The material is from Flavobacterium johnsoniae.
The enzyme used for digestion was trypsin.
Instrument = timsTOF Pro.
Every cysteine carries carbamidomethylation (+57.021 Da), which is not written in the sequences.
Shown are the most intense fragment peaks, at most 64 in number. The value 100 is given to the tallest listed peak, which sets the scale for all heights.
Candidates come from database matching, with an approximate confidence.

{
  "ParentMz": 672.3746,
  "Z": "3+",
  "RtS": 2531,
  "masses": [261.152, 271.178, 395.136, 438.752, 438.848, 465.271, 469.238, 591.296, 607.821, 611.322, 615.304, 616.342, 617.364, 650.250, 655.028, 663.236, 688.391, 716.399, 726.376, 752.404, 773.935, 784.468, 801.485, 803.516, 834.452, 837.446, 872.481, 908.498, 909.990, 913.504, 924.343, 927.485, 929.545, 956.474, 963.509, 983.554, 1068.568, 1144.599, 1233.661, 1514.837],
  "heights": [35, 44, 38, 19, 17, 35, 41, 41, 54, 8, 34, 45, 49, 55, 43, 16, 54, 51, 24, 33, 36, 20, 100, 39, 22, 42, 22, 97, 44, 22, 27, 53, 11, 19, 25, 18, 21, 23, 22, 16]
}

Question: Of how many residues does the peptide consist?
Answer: Number of residues: 19.

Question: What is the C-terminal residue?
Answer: K = lysine.

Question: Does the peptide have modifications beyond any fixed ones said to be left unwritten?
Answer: No modifications to list.

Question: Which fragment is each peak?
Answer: 261.152 = y(2); 617.364 = y(5); 688.391 = y(6); 801.485 = y(7); 929.545 = y(8); 465.271 = y(8) 2+; 616.342 = y(11) 2+; 716.399 = y(13) 2+; 837.446 = y(15) 2+; 908.498 = y(17) 2+; 271.178 = b(3); 784.468 = b(8); 607.821 = b(12) 2+; 1068.568 = b(11)-H2O

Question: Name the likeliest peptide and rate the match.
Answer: AKAAEISISQSQLALDKNK (prob. 0.99)

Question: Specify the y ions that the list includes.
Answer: y2, y5, y6, y7, y8, y11, y13, y15 and y17.

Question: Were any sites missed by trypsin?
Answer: 2, on the C-terminal side of K2 and K17.

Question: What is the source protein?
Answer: Outer membrane protein TolC (SAMN05444388_104238, A0A1M5MND3), residues 305 to 323.